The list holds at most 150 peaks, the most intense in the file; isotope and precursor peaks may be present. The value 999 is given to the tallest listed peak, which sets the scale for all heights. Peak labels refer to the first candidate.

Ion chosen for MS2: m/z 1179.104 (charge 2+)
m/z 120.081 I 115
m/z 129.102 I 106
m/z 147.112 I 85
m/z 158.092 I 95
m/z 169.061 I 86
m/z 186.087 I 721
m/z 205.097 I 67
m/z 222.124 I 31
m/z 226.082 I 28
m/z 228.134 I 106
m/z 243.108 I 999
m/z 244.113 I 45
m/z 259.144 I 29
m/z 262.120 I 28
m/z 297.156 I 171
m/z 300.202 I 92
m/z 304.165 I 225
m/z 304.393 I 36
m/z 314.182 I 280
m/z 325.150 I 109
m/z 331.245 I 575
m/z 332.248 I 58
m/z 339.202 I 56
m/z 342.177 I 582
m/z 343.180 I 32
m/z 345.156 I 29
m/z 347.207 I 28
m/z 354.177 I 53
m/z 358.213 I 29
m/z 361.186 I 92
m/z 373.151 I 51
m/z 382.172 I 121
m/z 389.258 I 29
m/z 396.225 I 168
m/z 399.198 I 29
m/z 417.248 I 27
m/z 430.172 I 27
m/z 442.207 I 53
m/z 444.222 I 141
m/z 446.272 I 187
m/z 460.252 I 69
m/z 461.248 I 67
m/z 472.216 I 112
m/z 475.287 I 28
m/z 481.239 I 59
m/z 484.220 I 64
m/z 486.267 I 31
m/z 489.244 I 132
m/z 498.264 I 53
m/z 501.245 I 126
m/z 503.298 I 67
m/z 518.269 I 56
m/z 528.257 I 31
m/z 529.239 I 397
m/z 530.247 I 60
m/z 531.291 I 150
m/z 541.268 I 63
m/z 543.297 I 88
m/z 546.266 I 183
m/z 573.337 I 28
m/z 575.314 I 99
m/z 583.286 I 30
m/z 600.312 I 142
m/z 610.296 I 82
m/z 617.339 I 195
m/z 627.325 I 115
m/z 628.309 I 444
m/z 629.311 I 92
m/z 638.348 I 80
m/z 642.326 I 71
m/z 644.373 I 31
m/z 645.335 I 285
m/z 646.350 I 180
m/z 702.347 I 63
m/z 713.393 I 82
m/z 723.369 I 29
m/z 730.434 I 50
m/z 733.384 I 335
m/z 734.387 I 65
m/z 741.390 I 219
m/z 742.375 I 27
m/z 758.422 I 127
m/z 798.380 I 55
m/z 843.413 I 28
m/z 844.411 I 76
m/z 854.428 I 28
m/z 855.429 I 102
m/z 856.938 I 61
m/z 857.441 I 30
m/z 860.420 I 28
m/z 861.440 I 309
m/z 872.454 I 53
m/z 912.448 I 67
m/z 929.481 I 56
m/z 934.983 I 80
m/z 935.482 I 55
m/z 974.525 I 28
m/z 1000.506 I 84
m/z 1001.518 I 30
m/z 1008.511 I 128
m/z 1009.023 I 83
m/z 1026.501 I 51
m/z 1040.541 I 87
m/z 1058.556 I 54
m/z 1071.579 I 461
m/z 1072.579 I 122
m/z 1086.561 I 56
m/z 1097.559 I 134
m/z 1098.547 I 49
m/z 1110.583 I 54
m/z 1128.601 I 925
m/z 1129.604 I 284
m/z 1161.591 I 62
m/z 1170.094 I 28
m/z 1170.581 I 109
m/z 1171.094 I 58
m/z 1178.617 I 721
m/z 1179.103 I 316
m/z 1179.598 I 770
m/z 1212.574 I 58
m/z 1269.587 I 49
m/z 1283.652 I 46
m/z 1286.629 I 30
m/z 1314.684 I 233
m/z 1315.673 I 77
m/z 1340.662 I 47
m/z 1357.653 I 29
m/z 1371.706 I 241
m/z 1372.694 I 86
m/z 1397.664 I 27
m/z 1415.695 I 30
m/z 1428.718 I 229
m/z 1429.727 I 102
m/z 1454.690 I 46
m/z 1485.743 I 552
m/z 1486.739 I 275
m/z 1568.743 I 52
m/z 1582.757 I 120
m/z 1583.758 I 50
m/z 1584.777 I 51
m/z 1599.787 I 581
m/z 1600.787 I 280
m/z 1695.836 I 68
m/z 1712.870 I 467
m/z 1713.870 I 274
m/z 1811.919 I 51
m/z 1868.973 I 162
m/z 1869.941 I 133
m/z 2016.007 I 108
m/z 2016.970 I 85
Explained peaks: y1 +K 147.11, y7 861.44, y8 +I 974.53, y9 +P 1071.58, y10 +G 1128.60, y11 +W 1314.68, y12 +G 1371.71, y13 +G 1428.72, y14 +G 1485.74, y15 +N 1599.79, y16 +L 1712.87, y16++ 856.94, y17 +V 1811.92, y18 +G 1868.97, y18++ 934.98, y19 +F 2016.01, y19++ 1008.51, y21++ +GV 1086.56, b2 +NA 186.09, b3 +G 243.11, b4 +V 342.18, b5 +F 489.24, b6 +G 546.27, b7 +V 645.34, b8 +L 758.42, b9 +N 872.45, b10 +G 929.48, b14 1286.63, y1-H2O 129.10, y5-H2O 600.31, y7-NH3 844.41, y10-H2O 1110.58, y15-NH3 1582.76, y16-NH3 1695.84, b2-NH3 169.06, b3-NH3 226.08, b4-NH3 325.15, b5-NH3 472.22, b6-H2O 528.26, b6-NH3 529.24, b7-H2O 627.33, b7-NH3 628.31, b8-NH3 741.39, b9-NH3 855.43, b10-NH3 912.45, b12-NH3 1026.50, b13-NH3 1212.57, b14-NH3 1269.59, b22-NH3++ 1097.56, a2 158.09, a4 314.18, a5 461.25, a6 518.27, a7 617.34, parent-H2O++ 1170.09, parent-NH3++ 1170.58, parent++ 1179.10, FG internal 205.10, LN internal 228.13, GVF internal 304.17, GVFG internal 361.19, FGVL internal 417.25, immonium F 120.08, b3 isotope 244.11, b4 isotope 343.18, b6-NH3 isotope 530.25, b7-NH3 isotope 629.31, y16++ isotope 857.44, y18++ isotope 935.48, y9 isotope 1072.58, y10 isotope 1129.60, parent++ isotope 1179.60, y13 isotope 1429.73, y14 isotope 1486.74, y15-NH3 isotope 1583.76, y15 isotope 1600.79, y16 isotope 1713.87
Peptide: NAGVFGVLNGGGWGPIRSAEDRK
Chance of being right: 99%
Alternatives: -
PTMs: none; Formula: C103H161N33O31; Calculated mass: 2356.2036 Da; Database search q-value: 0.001; Observed mass: 2356.193 Da; Residues whose order the peaks leave open: N1-A2, R17-R22

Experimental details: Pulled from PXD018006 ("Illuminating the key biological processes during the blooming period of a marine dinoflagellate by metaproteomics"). Sample from Prorocentrum donghaiense. Recorded for this sample: material: cells (field phytoplankton); setting: coastal sea, dinoflagellate bloom area; extract: tryptic peptides, high-pH reversed-phase fraction. Enzyme used for proteolysis: trypsin. Instrument: Q Exactive HF; fragmentation: HCD.